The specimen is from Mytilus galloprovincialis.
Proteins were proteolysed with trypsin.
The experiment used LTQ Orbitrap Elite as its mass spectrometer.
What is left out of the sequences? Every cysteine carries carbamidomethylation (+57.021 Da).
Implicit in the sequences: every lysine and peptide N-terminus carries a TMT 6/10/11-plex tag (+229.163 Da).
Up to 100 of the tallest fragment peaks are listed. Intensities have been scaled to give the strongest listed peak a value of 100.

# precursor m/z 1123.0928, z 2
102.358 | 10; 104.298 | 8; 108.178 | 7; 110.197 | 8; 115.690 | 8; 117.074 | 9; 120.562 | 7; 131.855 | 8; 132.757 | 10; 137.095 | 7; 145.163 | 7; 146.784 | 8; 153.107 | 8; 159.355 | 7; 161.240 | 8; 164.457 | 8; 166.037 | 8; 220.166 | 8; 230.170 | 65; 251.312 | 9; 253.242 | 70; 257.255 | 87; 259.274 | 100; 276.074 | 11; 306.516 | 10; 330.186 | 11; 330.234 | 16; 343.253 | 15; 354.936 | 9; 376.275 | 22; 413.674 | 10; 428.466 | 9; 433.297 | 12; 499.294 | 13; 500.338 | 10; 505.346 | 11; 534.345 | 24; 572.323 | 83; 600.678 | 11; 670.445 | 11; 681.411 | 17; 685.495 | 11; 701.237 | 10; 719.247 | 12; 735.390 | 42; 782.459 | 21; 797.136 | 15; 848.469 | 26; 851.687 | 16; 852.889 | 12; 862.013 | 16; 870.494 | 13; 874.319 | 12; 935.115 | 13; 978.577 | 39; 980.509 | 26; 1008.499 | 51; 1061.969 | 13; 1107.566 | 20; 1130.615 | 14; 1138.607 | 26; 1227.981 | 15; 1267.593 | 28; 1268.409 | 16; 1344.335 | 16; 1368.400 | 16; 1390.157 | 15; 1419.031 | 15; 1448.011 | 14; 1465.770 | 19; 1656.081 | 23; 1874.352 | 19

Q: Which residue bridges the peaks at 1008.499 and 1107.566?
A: gap=99.067; residue=valine (V); residue mass=99.068

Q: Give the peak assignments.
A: y1+ +K at 376.275 | y2+ +G at 433.297 | y3+ +T at 534.345 | y4+ +F at 681.411 | y5+ +T at 782.459 | y7+ +PV at 978.577 | y8+ +C at 1138.607 | b1+ +I at 343.253 | b3+ +ND at 572.323 | b4+ +Y at 735.390 | b5+ +L at 848.469 | b6+ +C at 1008.499 | b7+ +V at 1107.566 | b8+ +C at 1267.593 | a6+ at 980.509 | whole tag at 230.170

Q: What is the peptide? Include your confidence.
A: INDYLCVCPVTFTGK
Assignment confidence: 0.99